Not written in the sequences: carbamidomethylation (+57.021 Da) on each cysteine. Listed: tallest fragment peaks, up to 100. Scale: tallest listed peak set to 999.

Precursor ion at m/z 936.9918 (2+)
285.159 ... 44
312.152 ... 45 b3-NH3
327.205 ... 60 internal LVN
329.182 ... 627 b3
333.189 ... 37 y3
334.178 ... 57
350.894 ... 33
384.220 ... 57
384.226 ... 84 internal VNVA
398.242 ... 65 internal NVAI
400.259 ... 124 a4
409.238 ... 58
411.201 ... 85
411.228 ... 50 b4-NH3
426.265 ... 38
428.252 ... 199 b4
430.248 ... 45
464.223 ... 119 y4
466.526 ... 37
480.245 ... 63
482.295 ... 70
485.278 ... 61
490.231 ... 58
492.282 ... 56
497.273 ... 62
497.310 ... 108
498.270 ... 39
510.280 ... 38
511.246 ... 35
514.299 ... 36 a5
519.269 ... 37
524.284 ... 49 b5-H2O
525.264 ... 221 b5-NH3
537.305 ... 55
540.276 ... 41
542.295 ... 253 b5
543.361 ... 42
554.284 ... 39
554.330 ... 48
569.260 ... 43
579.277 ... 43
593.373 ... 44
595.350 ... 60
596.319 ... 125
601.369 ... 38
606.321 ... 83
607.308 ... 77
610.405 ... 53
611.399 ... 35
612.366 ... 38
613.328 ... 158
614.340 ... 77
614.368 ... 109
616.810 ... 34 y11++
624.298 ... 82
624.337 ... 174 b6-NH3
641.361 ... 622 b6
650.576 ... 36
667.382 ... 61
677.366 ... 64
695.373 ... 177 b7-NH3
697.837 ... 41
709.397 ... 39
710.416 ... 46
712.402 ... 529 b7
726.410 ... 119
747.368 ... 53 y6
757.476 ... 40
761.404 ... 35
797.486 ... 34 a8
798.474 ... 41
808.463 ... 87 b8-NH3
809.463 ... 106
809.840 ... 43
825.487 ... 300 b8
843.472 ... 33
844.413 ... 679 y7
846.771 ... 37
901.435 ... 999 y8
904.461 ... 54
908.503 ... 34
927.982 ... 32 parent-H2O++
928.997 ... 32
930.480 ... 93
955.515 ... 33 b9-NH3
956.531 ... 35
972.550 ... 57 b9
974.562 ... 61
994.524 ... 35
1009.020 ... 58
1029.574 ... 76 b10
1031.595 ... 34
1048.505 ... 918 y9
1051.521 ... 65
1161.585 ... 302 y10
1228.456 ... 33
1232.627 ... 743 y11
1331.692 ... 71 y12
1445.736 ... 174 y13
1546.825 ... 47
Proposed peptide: SQLVNVAIFGPPWMASR, 99%
Mods: none; Formula: C86H133N23O22S; Calculated monoisotopic mass: 1871.9716 Da; Mass error: -1.4 ppm; Cleavages seen: 11 of 16; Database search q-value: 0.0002; Observed mass: 1871.969 Da; Residues whose order the peaks leave open: S1-L3, P12-W13, A15-R17

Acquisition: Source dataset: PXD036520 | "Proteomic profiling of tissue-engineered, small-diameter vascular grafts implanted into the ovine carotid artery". The biological source of the sample is Ovis aries. Protease used: trypsin. Which instrument? timsTOF Pro.